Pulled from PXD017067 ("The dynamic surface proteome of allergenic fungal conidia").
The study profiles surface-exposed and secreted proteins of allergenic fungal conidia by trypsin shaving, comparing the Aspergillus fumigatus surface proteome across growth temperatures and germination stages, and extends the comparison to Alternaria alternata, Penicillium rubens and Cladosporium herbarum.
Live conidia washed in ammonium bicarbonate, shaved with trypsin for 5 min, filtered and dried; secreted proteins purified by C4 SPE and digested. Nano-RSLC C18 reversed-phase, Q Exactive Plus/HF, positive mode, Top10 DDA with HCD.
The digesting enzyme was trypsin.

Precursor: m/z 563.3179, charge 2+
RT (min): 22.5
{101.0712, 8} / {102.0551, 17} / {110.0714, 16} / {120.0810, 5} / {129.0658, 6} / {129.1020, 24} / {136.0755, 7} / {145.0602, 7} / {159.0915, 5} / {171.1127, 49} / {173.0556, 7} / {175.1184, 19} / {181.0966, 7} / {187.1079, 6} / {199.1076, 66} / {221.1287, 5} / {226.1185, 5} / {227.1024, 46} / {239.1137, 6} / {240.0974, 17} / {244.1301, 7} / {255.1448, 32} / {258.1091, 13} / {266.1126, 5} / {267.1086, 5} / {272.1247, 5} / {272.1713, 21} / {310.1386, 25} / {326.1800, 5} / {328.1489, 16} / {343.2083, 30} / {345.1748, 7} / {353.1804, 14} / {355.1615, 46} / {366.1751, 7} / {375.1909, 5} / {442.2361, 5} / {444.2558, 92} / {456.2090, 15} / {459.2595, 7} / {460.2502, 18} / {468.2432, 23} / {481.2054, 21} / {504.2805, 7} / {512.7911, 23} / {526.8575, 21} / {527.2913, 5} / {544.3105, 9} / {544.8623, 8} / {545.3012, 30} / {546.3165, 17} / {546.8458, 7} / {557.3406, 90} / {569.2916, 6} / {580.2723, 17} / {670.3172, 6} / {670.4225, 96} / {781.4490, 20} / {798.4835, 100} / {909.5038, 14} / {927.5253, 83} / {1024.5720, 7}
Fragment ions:
175.1184 y1 +R
272.1713 y2 +P
343.2083 y3 +A
444.2558 y4 +T
557.3406 y5 +I
670.4225 y6 +L
798.4835 y7 +Q
927.5253 y8 +E
1024.5720 y9 +P
512.7911 y9 2+
199.1076 b2 +TP
328.1489 b3 +E
456.2090 b4 +Q
569.2916 b5 +L
255.1448 y2-NH3
326.1800 y3-NH3
781.4490 y7-NH3
504.2805 y9-NH3 2+
181.0966 b2-H2O
310.1386 b3-H2O
171.1127 a2
227.1024 PE internal
240.0974 EQ-H2O internal
258.1091 EQ internal
355.1615 PEQ internal
468.2432 PEQL internal
101.0712 immonium Q
102.0551 immonium E
Top candidate: TPEQLITAPR
How sure: 99%
Also possible: none in contention
PTMs: none | Theoretical neutral mass: 1124.6190 Da | Precursor error: +2.0 ppm | Intensity explained: 74% | Backbone bonds with an ion: 9 of 9 | Protein match: Dipeptidyl-peptidase 5 (AFUA_2G09030, P0C959) | Protein positions: 20-29 | Order taken from the database: none